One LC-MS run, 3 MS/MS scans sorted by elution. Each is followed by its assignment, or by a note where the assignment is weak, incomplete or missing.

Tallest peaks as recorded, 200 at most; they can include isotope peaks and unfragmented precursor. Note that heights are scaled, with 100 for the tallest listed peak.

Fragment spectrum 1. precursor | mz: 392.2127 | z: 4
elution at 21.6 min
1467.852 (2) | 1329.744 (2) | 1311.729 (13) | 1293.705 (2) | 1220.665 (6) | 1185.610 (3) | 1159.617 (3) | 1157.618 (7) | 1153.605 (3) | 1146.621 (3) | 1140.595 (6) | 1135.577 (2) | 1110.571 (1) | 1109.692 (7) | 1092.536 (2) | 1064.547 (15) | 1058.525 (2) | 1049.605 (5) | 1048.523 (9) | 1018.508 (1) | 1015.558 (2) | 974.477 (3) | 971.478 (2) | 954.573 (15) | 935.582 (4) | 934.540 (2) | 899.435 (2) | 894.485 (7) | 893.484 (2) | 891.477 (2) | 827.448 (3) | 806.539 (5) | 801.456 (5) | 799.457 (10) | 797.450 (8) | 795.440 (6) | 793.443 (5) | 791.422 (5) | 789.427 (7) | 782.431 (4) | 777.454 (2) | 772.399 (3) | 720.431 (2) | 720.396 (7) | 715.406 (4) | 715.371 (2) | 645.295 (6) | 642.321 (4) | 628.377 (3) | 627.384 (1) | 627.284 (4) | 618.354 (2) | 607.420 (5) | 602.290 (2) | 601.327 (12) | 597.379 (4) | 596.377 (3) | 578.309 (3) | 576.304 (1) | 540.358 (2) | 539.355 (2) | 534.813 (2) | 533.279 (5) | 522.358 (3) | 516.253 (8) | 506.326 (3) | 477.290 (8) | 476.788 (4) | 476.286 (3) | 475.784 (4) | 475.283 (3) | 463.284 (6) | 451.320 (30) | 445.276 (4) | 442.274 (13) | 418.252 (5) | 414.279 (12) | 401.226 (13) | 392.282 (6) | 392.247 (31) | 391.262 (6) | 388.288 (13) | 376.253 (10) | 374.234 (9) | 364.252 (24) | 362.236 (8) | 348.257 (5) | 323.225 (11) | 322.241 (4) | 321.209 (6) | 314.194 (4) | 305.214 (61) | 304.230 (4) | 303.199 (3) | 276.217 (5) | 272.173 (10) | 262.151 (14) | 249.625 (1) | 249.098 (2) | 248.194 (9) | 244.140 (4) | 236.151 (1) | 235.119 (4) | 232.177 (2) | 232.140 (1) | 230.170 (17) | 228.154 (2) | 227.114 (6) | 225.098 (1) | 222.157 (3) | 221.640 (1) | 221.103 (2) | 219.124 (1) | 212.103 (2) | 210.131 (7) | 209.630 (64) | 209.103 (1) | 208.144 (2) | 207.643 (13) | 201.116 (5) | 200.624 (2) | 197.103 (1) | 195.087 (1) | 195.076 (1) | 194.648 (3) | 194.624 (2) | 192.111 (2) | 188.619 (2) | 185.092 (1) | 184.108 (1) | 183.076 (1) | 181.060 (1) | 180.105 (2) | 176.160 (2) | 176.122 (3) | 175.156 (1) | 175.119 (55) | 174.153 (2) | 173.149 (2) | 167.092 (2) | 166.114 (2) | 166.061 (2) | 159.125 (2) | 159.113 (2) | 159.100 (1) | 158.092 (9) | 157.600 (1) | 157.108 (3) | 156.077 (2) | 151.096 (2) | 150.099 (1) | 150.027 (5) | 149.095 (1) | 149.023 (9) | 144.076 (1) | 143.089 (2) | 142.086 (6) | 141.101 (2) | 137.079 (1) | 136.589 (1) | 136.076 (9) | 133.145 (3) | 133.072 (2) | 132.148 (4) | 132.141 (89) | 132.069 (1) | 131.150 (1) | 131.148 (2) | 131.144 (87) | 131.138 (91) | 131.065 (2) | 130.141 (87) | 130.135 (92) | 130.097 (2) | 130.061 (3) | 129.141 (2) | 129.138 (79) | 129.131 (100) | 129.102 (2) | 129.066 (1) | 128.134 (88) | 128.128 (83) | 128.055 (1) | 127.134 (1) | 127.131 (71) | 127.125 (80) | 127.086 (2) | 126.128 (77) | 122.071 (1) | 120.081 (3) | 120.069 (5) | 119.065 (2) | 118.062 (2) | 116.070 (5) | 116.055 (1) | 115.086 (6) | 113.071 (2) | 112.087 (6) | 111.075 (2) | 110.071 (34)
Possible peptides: unassigned

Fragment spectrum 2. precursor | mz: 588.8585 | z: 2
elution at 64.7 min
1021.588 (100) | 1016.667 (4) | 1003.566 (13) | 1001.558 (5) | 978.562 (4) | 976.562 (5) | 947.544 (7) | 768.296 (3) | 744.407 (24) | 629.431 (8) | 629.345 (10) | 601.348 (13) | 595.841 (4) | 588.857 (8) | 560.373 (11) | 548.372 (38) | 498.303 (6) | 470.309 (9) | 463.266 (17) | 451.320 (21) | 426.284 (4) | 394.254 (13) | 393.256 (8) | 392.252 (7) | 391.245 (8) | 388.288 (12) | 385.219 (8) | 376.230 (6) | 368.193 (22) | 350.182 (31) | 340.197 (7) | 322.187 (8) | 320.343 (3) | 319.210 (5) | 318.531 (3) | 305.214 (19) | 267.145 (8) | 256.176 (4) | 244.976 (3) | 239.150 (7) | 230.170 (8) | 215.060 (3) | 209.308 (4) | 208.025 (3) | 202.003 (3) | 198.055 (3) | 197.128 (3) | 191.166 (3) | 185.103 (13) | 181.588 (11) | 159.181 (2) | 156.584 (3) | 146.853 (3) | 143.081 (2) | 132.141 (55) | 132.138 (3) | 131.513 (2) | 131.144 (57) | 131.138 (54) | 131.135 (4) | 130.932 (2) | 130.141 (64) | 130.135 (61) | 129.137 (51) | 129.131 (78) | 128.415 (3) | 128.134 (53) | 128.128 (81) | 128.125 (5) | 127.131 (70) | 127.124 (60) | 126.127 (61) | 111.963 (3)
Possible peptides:
1. [+42.0106]-RLIGM[+15.9949]PK[+304.2071] | 0.25
2. other | 0.75
Assigned peaks:
126.127 → reporter ion
127.124 → reporter ion
127.131 → reporter ion
128.125 → reporter ion
128.128 → reporter ion
128.134 → reporter ion
129.131 → reporter ion
129.137 → reporter ion
130.135 → reporter ion
130.141 → reporter ion
131.135 → reporter ion
131.138 → reporter ion
131.144 → reporter ion
132.138 → reporter ion
132.141 → reporter ion
305.214 → whole tag
451.320 → y1
548.372 → y2
588.857 → p(2+)
601.348 → a5
629.345 → b5

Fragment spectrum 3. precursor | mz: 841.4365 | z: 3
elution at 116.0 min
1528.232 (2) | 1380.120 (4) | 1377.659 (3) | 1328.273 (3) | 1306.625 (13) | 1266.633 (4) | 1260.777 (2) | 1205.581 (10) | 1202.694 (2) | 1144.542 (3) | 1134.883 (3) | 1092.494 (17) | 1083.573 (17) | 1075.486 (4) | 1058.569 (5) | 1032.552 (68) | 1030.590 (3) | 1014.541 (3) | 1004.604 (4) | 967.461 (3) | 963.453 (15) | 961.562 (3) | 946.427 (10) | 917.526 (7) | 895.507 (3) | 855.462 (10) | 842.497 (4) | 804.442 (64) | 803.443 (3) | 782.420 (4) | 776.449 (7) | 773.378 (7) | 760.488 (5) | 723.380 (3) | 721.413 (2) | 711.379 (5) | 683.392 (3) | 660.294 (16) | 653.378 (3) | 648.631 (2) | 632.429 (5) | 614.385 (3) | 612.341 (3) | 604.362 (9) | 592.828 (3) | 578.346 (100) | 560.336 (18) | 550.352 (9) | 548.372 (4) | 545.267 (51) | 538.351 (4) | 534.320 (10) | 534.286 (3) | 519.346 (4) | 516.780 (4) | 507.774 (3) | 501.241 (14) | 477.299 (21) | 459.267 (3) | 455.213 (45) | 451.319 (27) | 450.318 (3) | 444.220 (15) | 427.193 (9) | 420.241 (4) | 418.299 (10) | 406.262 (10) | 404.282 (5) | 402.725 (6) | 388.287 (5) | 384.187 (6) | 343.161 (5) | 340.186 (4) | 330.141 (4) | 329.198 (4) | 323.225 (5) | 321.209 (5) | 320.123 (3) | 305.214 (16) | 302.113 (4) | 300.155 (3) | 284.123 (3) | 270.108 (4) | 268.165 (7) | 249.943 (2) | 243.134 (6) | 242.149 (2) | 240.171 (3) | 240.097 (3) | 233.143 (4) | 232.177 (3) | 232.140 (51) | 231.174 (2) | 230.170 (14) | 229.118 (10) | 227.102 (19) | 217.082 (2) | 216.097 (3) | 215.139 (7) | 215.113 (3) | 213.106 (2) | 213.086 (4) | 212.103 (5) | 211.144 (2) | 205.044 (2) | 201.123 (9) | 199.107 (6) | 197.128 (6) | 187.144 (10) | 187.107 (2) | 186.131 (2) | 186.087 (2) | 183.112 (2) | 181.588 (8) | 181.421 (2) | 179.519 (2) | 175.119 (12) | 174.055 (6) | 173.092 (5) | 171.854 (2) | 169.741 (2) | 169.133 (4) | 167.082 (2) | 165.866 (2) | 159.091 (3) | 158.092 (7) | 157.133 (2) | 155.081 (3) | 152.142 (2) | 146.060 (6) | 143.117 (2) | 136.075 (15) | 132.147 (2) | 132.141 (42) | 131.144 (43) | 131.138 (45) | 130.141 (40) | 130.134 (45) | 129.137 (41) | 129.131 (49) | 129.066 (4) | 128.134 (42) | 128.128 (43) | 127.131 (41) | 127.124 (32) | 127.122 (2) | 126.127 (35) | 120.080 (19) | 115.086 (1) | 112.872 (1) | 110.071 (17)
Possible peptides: none found

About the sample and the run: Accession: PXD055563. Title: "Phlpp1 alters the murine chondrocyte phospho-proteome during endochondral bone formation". The biological material was derived from Mus musculus. Recorded for this sample: material: chondrocytes; extract: total protein (unenriched); fraction: 07. The proteins underwent trypsin digestion. Instrument: Orbitrap Fusion Lumos.